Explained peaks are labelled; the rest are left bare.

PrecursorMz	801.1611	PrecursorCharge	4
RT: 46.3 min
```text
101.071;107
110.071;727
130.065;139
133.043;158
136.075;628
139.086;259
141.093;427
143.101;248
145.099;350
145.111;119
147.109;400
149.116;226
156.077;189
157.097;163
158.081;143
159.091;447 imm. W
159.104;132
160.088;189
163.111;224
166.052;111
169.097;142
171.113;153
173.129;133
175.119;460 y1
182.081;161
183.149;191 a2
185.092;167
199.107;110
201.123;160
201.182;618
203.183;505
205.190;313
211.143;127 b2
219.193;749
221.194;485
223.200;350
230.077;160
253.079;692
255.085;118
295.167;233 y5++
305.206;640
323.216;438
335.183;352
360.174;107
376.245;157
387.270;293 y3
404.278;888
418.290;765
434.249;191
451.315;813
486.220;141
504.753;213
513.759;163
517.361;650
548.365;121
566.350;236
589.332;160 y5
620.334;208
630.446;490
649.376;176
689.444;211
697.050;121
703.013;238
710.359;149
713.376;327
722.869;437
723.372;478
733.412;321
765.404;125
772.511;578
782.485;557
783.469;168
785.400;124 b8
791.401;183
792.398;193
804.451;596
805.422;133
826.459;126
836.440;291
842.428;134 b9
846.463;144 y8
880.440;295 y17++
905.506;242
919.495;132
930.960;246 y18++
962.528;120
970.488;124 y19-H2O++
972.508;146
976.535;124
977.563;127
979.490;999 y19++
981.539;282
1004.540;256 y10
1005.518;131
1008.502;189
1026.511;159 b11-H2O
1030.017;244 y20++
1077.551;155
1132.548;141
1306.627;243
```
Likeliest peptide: LPSSDVSVGTTVTPTGWGRPSDSASGISDVLR (90%)
PTMs: none
Calculated monoisotopic mass: 3200.5949 Da
Precursor error: +6.3 ppm
Matched intensity: 16%
Bonds covered: 12 of 31
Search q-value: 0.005
Observed mass: 3200.615 Da
Order not shown by the fragments: L1-P2, S3-V8, T10-V12, G16-D22, S23-A24, S25-I27, S28-D29, V30-L31

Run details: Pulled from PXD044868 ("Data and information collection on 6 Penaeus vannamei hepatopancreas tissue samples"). This one is from Penaeus vannamei. Experimental condition: material: hepatopancreas; treatment: white spot syndrome virus infection; time: 12 h post infection. Digestion was done with trypsin. Instrument of acquisition: Q Exactive HF.